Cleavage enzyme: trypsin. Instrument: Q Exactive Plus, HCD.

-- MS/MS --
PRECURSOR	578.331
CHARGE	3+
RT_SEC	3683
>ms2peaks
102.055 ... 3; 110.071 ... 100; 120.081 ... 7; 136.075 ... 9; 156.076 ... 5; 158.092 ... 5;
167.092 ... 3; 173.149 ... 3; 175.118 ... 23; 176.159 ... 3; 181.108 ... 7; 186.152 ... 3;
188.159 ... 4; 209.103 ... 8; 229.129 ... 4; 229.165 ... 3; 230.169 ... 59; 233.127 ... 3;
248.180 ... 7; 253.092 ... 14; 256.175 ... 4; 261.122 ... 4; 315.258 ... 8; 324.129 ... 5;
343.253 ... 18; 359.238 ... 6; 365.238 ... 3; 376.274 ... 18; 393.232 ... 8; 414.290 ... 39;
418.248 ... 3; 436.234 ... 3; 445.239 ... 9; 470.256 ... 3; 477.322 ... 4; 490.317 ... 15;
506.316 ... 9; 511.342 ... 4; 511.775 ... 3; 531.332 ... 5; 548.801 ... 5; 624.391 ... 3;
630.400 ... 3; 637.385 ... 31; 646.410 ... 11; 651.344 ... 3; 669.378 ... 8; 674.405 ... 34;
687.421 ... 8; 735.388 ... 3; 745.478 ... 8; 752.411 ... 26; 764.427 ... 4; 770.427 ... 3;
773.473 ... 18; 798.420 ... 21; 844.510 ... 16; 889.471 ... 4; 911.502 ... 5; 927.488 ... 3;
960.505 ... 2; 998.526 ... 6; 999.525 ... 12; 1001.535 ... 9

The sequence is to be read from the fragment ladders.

The uncharged mass of the precursor at m/z 578.331 (3+) is 1731.971 Da.

Starting from water plus a proton (19.018), the y series reads from the C-terminus:
y1 376.274: +357.256 = K(+229.16)
y2 490.317: +114.043 = N
y3 637.385: +147.068 = F
y4 752.411: +115.026 = a mass that would fit D
y5 889.471: +137.060 = H
y6 960.505: +71.034 = A
Subtract the last y ion from the whole peptide (MH+): 772.47 = an unread stretch

The b series goes from the N-terminus, and its starting value is a proton (1.007):
b1 343.253: +342.246 = L/I with the terminal +229.16
b2 414.290: +71.037 = A
b3 511.342: +97.052 = P
b4 674.405: +163.063 = Y
b5 773.473: +99.068 = V
b6 844.510: +71.037 = A

What the steps support is [TMT6plex]-LAPYVAH{115.026}FNK[TMT6plex]; they leave the rest open. L stands for leucine or isoleucine, which have the same mass.

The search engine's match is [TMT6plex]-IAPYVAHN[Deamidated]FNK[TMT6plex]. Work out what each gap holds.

N[Deamidated] accounts for the 115.026 gap (calc. 115.027).
Whole peptide: calculated 1731.971 Da, measured 1731.971.

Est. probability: 0.99
Identified fragments: 110.071 [imm(H)] | 120.081 [imm(F)] | 136.075 [imm(Y)] | 181.108 [internal AH-28] | 209.103 [internal AH] | 230.169 [tag ion] | 233.127 [internal PY-28] | 253.092 [internal HN[Deamidated]] | 261.122 [internal PY] | 315.258 [a1] | 324.129 [internal AHN[Deamidated]] | 343.253 [b1] | 376.274 [y1] | 414.290 [b2] | 445.239 [y5(2+)] | 490.317 [y2] | 511.342 [b3] | 548.801 [b8(2+)] | 637.385 [y3] | 646.410 [a4] | 674.405 [b4] | 735.388 [y4-17] | 745.478 [a5] | 752.411 [y4] | 773.473 [b5] | 844.510 [b6] | 889.471 [y5] | 960.505 [y6]